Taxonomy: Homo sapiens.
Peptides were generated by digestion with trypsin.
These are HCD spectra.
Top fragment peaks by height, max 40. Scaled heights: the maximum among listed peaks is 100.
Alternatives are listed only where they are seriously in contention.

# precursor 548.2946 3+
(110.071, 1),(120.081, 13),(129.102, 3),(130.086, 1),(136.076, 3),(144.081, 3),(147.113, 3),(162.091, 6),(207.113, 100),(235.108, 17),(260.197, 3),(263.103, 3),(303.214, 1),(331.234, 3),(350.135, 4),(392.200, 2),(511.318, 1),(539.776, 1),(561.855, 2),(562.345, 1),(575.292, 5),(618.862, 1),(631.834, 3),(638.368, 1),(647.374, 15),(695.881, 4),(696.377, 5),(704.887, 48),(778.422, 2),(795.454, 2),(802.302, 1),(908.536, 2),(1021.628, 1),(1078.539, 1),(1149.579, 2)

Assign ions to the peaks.
147.113: y1 +K, 260.197: y2 +I, 331.234: y3 +A, 795.454: y7, 908.536: y8 +L, 1021.628: y9 +L, 511.318: y9++, 618.862: y11++ +NT, 647.374: y12++ +G, 704.887: y13++ +D, 778.422: y14++ +F, 235.108: b2 +SF, 350.135: b3 +D, 129.102: y1-H2O, 130.086: y1-NH3, 638.368: y12-H2O++, 695.881: y13-H2O++, 696.377: y13-NH3++, 207.113: a2, 263.103: internal-FD, 110.071: H immonium, 120.081: F immonium

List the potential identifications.
SFDGNTLLNRGHAIK (prob. 0.99)

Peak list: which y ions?
y1, y2, y3, y7, y8, y9, y11, y12, y13 and y14.